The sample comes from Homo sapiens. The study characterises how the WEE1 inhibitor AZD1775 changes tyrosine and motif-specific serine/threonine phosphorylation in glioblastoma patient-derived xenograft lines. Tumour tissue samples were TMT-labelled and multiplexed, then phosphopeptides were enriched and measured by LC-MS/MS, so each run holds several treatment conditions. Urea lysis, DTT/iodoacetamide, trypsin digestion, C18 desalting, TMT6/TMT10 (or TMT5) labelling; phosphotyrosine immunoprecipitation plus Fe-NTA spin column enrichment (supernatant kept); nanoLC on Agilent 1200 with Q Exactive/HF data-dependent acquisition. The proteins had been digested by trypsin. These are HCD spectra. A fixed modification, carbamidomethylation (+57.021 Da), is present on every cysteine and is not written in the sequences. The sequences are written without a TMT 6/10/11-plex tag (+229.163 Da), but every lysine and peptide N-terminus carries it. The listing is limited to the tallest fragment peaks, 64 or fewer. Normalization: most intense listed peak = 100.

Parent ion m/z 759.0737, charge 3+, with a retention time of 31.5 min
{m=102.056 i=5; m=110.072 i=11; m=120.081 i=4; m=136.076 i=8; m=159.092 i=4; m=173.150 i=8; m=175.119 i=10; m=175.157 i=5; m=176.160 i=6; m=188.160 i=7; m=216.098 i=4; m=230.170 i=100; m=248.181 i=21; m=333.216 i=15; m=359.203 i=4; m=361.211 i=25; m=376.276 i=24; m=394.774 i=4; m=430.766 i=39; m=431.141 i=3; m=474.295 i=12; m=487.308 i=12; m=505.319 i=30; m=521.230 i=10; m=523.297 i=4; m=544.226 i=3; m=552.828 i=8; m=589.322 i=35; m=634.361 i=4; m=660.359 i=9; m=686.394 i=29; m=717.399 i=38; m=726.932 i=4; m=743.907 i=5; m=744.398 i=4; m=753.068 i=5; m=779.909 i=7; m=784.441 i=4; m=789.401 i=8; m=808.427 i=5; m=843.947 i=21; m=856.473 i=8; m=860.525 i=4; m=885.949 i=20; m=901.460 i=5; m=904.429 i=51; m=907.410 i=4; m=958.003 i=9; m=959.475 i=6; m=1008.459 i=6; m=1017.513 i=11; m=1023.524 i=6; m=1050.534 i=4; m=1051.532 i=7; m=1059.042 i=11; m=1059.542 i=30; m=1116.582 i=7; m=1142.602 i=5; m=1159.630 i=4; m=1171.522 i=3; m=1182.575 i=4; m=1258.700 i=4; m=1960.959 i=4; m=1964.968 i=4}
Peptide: MLDAEDIVNTARPDEK, 99%
Formula: C91[13C]8H165N23[15N]2O33S | Calculated monoisotopic mass: 2274.1931 Da | Mass error: +2.7 ppm | Intensity explained: 67% | Bond coverage: 12 of 15 | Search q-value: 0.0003 | Protein match: Alpha-actinin-4 (ACTN4, O43707) | Taxon: Homo sapiens
Peak assignments: 102.056 (Imm-E); 216.098 (int NT); 230.170 (tag ion); 333.216 (a1); 359.203 (y4 2+); 361.211 (b1); 376.276 (y1); 431.141 (int DAED); 474.295 (b2); 487.308 (y2-H2O); 505.319 (y2); 523.297 (y7 2+); 589.322 (b3); 660.359 (b4); 686.394 (y10 2+); 717.399 (y4); 743.907 (y11 2+); 753.068 (p-H2O 3+); 779.909 (b12 2+); 789.401 (b5); 808.427 (y12 2+); 843.947 (y13 2+); 856.473 (y5-NH3); 885.949 (b14 2+); 901.460 (y14 2+); 904.429 (b6); 958.003 (y15 2+); 1017.513 (b7); 1116.582 (b8); 1142.602 (y8-NH3); 1159.630 (y8); 1258.700 (y9)